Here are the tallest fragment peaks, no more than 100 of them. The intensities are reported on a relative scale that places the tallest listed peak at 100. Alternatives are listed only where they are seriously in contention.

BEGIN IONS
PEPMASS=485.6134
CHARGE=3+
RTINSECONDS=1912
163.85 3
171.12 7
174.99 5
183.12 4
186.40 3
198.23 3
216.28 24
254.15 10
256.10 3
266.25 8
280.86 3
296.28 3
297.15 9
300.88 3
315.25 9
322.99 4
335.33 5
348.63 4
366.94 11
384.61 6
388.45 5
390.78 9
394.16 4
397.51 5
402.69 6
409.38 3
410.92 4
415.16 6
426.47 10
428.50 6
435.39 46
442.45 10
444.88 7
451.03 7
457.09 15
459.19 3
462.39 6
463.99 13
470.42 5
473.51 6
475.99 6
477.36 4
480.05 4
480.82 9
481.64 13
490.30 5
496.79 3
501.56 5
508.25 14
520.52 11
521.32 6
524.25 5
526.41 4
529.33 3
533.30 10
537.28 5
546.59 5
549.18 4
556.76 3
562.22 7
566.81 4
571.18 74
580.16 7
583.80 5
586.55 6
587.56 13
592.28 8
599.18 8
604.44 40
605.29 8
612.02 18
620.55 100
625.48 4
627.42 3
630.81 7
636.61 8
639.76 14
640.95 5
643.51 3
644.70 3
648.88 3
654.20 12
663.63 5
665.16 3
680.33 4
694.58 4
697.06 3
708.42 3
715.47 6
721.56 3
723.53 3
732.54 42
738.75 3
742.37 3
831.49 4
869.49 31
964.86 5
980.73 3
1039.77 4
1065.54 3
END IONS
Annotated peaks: 533.30 [y4] | 604.44 [y5 +A] | 732.54 [y6 +K] | 366.94 [y6 2+] | 869.49 [y7 +H] | 435.39 [y7 2+] | 1039.77 [y9 +AV] | 520.52 [y9 2+] | 571.18 [y10 2+ +T] | 620.55 [y11 2+ +V] | 457.09 [y12 3+ +K] | 216.28 [b2 +SK] | 315.25 [b3 +V] | 723.53 [b7] | 426.47 [b8 2+ +K] | 297.15 [b3-H2O] | 605.29 [y5 isotope]
Proposed sequence: SKVTAVHKANIMR
Match probability: 99%
Next best: none in contention
Monoisotopic mass: 1453.8188 Da
Mass error: -0.3 ppm
Intensity explained: 49%
Taxon: Pogona vitticeps

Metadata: organism=Pogona vitticeps. Digestion enzyme: trypsin. MS instrument: Orbitrap Fusion Lumos. Fragments were measured at unit resolution, so match them within 0.5 m/z.